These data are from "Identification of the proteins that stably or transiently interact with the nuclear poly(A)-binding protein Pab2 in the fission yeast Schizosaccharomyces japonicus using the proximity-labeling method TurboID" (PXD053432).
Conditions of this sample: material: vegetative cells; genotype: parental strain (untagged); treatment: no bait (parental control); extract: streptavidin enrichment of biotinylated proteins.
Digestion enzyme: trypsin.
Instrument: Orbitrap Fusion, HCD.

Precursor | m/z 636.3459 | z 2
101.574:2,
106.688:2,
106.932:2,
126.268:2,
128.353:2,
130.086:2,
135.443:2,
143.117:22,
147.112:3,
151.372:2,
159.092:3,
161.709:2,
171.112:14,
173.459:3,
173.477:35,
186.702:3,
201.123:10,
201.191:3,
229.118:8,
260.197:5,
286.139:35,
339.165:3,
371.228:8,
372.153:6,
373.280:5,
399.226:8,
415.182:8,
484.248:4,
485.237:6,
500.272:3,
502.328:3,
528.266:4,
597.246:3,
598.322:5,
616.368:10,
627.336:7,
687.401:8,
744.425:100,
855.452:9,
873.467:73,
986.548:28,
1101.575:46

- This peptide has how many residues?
  12 residues.

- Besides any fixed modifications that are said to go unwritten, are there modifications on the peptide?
  No, none.

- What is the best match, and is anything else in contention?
  1. GIDLEGANEILK, probability 99%

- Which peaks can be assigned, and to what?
  147.112: y1
260.197: y2
373.280: y3
502.328: y4
616.368: y5
687.401: y6
744.425: y7
873.467: y8
986.548: y9
1101.575: y10
171.112: b2
286.139: b3
399.226: b4
528.266: b5
130.086: y1-NH3
855.452: y8-H2O
143.117: a2
371.228: a4
500.272: a5
627.336: precursor-H2O²⁺
201.123: int ID-CO
229.118: int ID
372.153: int EGAN
415.182: int DLEG